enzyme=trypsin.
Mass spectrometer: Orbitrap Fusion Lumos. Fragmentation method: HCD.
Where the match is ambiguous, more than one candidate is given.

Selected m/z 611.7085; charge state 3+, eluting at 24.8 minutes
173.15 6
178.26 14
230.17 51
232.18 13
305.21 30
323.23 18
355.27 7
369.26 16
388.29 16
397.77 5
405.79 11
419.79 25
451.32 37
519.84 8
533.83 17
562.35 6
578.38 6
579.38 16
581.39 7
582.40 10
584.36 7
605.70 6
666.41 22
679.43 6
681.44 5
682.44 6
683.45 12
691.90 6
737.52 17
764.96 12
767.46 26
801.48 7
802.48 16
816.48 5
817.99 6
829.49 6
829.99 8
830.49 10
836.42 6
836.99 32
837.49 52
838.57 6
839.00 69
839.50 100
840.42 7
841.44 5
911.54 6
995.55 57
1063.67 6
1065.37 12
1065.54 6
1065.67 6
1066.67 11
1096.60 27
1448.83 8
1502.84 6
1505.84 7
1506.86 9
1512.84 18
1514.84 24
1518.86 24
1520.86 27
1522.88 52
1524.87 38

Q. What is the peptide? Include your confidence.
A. [TMTpro]-K[TMTpro]TPMTSQK[TMTpro]
Reliability: very strong, 99%
Could also be: nothing close

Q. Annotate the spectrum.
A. tag ion 305.21, b1++ 369.26, b2++ 419.79, y1 451.32, b4++ 533.83, y2-NH3 562.35, y2 579.38, b5++ 584.36, parent-H2O+++ 605.70, y3 666.41, b7++ 691.90, b1 737.52, y4 767.46, b2 838.57, y6 995.55, y7 1096.60

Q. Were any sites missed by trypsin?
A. The missed-cleavage count is 1, with no cut after K1.

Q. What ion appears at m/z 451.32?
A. At m/z 451.32 the ion is y1, which denotes the last residue (K), charge 1+.